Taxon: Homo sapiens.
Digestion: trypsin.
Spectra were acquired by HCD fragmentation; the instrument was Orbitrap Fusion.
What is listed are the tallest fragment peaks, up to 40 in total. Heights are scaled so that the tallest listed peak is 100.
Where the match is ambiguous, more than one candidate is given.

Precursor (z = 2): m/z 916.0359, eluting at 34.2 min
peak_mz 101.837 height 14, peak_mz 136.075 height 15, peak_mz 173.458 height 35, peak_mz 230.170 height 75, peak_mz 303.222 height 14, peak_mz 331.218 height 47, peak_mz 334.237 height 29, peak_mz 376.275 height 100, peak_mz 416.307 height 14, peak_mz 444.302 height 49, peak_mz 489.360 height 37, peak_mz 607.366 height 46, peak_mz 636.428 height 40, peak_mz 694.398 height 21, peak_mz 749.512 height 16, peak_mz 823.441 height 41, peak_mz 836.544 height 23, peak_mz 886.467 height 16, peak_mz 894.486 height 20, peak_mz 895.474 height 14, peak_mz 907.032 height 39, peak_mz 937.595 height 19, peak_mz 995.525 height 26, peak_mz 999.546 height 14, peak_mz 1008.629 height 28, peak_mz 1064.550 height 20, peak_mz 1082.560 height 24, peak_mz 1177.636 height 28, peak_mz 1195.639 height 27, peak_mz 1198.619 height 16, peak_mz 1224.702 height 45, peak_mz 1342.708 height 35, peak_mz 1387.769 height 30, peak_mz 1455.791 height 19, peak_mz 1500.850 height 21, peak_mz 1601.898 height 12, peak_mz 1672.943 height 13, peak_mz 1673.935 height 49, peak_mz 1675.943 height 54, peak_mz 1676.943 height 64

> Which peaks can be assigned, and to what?
y1 376.275, y2 489.360, y3 636.428, y4 749.512, y5 836.544, y6 937.595, y7 1008.629, y9 1224.702, y10 1387.769, y11 1500.850, b1 331.218, b2 444.302, b3 607.366, b4 694.398, b5 823.441, b6 894.486, b7 995.525, b8 1082.560, b9 1195.639, b10 1342.708, b11 1455.791, b8-H2O 1064.550, b9-H2O 1177.636, a1 303.222, a2 416.307, parent-H2O²⁺ 907.032, imm Y 136.075, tag ion 230.170

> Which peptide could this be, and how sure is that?
[TMT6plex]-TLYSEATSLFIK[TMT6plex] [99%]

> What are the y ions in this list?
y1, y2, y3, y4, y5, y6, y7, y9, y10 and y11.

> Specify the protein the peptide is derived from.
Acyl-coenzyme A thioesterase THEM4 (THEM4, Q5T1C6), residues 221 to 232.

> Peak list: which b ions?
b1, b2, b3, b4, b5, b6, b7, b8, b9, b10 and b11.

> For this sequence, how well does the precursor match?
Calculated m/z: 916.0345; error: +1.5 ppm.